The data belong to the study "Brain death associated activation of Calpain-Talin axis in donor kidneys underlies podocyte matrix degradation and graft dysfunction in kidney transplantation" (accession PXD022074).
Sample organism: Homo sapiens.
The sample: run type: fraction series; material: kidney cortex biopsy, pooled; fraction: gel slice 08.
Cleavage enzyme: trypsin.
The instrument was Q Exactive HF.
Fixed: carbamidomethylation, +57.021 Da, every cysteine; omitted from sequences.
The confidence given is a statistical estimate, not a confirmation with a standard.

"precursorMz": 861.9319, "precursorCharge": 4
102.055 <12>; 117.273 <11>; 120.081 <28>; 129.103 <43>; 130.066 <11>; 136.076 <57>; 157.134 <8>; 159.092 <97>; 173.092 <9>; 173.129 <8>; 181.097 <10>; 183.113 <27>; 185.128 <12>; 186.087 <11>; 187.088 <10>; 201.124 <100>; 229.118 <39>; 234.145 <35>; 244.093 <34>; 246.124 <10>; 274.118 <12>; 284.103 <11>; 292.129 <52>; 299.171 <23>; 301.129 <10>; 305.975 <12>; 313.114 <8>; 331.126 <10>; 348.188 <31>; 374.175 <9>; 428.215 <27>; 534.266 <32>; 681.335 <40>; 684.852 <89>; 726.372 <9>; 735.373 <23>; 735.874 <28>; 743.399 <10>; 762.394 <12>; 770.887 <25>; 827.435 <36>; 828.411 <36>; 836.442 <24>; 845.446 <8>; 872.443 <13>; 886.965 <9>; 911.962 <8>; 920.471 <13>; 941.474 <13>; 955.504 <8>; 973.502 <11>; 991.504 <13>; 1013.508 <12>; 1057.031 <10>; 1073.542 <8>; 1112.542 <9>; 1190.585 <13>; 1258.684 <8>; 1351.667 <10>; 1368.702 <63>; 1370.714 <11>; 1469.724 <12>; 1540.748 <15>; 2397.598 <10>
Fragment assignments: {"102.06": "a(1)", "120.08": "Imm-F", "129.10": "y(1)-H2O", "136.08": "Imm-Y", "157.13": "int(AL-CO)", "159.09": "Imm-W", "173.09": "int(AT)", "185.13": "int(AL)", "186.09": "int(NA)", "201.12": "a(2)", "229.12": "b(2)", "234.15": "y(2)", "244.09": "int(NE)", "246.12": "int(SW-CO)", "274.12": "int(SW)", "292.13": "int(YQ)", "299.17": "int(NAL)", "301.13": "int(WN)", "313.11": "int(NES-H2O)", "331.13": "int(NES)", "348.19": "y(3)", "374.18": "b(3)-H2O", "428.22": "int(PSDK)", "534.27": "y(4)", "681.34": "y(5)", "684.85": "y(11)++", "726.37": "y(12)-H2O++", "735.37": "y(12)++", "735.87": "y(12)++ isotope", "770.89": "y(13)++", "827.44": "y(14)++", "828.41": "y(6)", "872.44": "b(7)-H2O", "973.50": "b(8)-H2O", "991.50": "b(8)", "1073.54": "b(9)-NH3", "1112.54": "y(19)-NH3++", "1351.67": "y(11)-NH3", "1368.70": "y(11)", "1540.75": "b(26)-NH3++"}
Match: EVYQKIETVNESWNALATPSDKLFFWNSK
Confidence: 0.90
Alternatives: none
PTMs: none | Chemical formula: C159H234N38O48 | Monoisotopic mass: 3443.7038 Da | Precursor error: -1.5 ppm | Source protein: Cytoplasmic aconitate hydratase (ACO1, P21399) | Protein positions: 611-639 | Taxon: Homo sapiens | Neutral mass: 3443.698 Da | Order not fixed by the main ion series: E1-V2, Y3-T8, V9-A15, P19-L23, S28-K29